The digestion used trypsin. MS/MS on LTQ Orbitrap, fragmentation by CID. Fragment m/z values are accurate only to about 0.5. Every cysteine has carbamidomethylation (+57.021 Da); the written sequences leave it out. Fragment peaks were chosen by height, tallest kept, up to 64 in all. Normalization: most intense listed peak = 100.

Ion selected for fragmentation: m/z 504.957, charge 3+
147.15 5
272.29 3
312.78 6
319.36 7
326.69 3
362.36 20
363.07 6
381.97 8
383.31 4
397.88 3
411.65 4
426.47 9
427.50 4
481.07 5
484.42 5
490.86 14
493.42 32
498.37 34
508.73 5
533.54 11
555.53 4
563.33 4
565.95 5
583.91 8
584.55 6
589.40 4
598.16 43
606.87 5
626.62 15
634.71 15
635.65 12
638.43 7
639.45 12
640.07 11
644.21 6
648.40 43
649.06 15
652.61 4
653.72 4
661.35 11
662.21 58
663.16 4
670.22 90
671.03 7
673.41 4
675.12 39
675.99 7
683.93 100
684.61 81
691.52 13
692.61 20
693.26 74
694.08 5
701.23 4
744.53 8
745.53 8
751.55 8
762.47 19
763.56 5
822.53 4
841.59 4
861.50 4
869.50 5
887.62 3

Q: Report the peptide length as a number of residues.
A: 14 residues.

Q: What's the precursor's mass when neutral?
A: The calculation (m/z − 1.00728) × 3 returns 1511.849 Da.

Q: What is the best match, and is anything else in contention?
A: {"LLRDGPVASRETAK": 0.99}

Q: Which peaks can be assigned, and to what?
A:
y1: 147.15
y3: 319.36
y7++: 381.97
b3: 383.31
b4: 498.37
b10++: 533.54
b5: 555.53
y11++: 565.95
b11++: 598.16
b12-H2O++: 639.45
b12++: 648.40
b6: 652.61
y6-H2O: 673.41
b13-H2O++: 675.12
b13++: 683.93
y6: 691.52
y7-NH3: 745.53
b7: 751.55
y7: 762.47
y7 M+1: 763.56
b8: 822.53
y8: 861.50

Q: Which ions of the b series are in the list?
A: b3, b4, b5, b6, b7, b8, b10, b11, b12 and b13.